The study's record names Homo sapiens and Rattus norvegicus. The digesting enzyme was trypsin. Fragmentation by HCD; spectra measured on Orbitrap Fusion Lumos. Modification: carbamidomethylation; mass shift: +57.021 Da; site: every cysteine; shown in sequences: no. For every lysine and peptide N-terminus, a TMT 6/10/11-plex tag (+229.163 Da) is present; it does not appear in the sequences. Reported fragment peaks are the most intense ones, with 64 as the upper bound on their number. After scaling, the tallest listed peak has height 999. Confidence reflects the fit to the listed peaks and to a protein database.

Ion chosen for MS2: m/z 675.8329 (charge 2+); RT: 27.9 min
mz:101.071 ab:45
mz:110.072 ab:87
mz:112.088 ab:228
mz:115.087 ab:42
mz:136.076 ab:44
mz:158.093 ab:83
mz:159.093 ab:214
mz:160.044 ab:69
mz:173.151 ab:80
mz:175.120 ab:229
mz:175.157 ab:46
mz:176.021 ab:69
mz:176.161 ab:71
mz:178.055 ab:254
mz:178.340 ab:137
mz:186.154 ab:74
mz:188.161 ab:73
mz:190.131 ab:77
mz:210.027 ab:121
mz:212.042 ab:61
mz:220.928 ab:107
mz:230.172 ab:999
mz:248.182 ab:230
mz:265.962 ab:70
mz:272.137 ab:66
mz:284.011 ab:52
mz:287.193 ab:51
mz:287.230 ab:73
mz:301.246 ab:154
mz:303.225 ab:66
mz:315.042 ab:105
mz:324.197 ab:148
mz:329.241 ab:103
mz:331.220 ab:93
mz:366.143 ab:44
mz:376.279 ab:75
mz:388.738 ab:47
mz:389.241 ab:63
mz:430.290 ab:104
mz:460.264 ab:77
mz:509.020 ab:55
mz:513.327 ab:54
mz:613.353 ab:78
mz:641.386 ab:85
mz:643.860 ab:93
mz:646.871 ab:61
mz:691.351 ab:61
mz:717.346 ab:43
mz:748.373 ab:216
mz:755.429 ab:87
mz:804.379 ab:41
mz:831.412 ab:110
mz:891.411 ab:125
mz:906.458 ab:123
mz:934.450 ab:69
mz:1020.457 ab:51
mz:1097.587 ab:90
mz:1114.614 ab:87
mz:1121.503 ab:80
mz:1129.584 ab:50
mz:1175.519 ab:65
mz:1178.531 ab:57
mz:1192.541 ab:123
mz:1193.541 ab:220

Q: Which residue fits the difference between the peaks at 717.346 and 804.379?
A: Observed 87.033, residue mass 87.032, matched to serine (S).

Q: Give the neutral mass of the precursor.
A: 1349.651 Da, obtained as 2 × (m/z − 1.00728).

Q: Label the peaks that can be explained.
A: 175.12 = y1, 717.35 = y6, 804.38 = y7, 891.41 = y8, 1020.46 = y9, 331.22 = b1, 460.26 = b2, 691.35 = b5, 748.37 = b6, 934.45 = b7, 158.09 = y1-17, 272.14 = y2-17, 303.23 = a1, 906.46 = a7, 101.07 = imm(Q), 112.09 = imm(R-17), 159.09 = imm(W), 230.17 = whole tag

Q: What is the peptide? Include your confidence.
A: TESSGGWQNR
Estimated confidence: secure, 99%
Not ruled out: none close

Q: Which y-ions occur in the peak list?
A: y1, y6, y7, y8 and y9.

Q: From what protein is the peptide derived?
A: C-type mannose receptor 2 (MRC2, Q9UBG0, Homo sapiens), residues 340 to 349.

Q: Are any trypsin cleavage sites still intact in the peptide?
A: Missed cleavages: none.

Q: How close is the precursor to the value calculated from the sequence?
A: The deviation from the calculated m/z of 675.8336 is -1.1 ppm.